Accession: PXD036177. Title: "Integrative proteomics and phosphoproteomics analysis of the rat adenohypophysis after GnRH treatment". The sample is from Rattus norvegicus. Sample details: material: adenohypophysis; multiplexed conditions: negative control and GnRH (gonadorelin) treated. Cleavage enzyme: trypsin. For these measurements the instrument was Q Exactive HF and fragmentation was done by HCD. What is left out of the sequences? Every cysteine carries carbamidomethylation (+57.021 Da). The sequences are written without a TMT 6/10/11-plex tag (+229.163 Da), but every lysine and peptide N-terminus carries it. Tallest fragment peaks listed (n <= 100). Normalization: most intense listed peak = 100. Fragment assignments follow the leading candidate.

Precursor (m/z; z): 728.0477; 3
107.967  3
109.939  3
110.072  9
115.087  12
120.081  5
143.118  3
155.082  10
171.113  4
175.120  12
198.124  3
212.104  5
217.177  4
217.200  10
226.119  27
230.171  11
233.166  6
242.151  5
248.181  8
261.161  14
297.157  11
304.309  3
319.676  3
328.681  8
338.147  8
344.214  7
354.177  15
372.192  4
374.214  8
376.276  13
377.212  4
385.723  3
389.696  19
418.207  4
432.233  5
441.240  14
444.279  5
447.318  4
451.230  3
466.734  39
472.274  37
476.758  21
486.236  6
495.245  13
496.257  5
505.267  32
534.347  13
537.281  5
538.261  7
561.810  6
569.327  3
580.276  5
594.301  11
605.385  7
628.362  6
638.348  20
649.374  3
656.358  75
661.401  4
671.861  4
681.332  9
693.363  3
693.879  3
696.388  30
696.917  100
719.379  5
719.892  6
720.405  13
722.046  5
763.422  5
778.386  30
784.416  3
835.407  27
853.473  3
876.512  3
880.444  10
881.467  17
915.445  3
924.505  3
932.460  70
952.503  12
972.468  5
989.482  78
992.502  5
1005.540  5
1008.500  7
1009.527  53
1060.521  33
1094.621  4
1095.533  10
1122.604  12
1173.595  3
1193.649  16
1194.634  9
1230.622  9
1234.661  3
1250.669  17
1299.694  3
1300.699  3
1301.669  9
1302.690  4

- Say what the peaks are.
  - 175.120: y1+ +R
- 374.214: y4+ +GAA
- 537.281: y5+ +Y
- 594.301: y6+ +G
- 681.332: y7+ +S
- 778.386: y8+ +P
- 389.696: y8++
- 835.407: y9+ +G
- 418.207: y9++
- 932.460: y10+ +P
- 466.734: y10++
- 989.482: y11+ +G
- 495.245: y11++
- 1060.521: y12+ +A
- 1173.595: y13+ +L
- 1230.622: y14+ +G
- 1301.669: y15+ +A
- 344.214: b1+ +N
- 472.274: b2+ +Q
- 569.327: b3+ +P
- 656.358: b4+ +S
- 881.467: b6+ +PQ
- 952.503: b7+ +A
- 1009.527: b8+ +G
- 1122.604: b9+ +L
- 1193.649: b10+ +A
- 1250.669: b11+ +G
- 486.236: y11-H2O++
- 638.348: b4-H2O+
- 992.502: b8-NH3+
- 444.279: a2+
- 628.362: a4+
- 853.473: a6+
- 1094.621: a9+
- 722.046: prec-H2O+++
- 143.118: internal GL-CO
- 155.082: internal GP
- 171.113: internal GL
- 198.124: internal QP-CO
- 212.104: internal GPG
- 226.119: internal QP
- 242.151: internal AGL
- 297.157: internal PQA
- 354.177: internal PQAG
- 538.261: internal PSPQAG
- 230.171: intact tag

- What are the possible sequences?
  #1 NQPSPQAGLAGPGPSGYGAAR [high]

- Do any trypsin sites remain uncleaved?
  No site was missed.

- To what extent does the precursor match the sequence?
  Theoretical m/z = 728.0449, thus error = +3.8 ppm.

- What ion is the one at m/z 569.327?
  What appears at m/z 569.327 is b3+, namely the first 3 residues (NQP), charge 1+.